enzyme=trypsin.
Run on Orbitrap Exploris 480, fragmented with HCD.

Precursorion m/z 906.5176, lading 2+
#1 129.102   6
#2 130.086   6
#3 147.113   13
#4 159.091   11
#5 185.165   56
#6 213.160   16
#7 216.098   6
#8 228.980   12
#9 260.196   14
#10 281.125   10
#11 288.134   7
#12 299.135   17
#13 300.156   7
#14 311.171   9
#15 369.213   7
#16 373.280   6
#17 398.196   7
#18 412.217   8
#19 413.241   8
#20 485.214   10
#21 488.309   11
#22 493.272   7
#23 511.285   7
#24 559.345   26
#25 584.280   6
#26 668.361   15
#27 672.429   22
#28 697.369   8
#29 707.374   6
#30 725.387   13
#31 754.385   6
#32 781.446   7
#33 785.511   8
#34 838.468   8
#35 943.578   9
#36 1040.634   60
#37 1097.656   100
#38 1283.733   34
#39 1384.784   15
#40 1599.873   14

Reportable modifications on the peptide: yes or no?
No, none to report.

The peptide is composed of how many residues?
It has 18 residues.

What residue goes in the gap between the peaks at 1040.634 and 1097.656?
A residue mass of 57.021, that of glycine (G), matches the observed gap of 57.022.

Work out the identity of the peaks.
147.113 = y1, 260.196 = y2, 373.280 = y3, 488.309 = y4, 559.345 = y5, 672.429 = y6, 785.511 = y7, 943.578 = y9, 1040.634 = y10, 1097.656 = y11, 1283.733 = y12, 1384.784 = y13, 1599.873 = y16, 213.160 = b2, 129.102 = y1-H2O, 130.086 = y1-NH3, 511.285 = b6-H2O, 697.369 = b7-H2O, 754.385 = b8-H2O, 185.165 = a2, 216.098 = internal GGT, 288.134 = internal TW, 300.156 = internal IAD, 369.213 = internal PGTI, 413.241 = internal IIAD, 159.091 = imm(W)

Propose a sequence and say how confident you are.
VIGGTTWGPGTIIADIIK - confident, 99%

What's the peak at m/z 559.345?
The ion y5 accounts for m/z 559.345: the last 5 residues (ADIIK), charge 1+.

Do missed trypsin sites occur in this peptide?
Zero missed sites.

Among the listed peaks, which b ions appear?
b2.

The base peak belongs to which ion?
m/z 1097.656 represents y11, namely the last 11 residues (GPGTIIADIIK), charge 1+.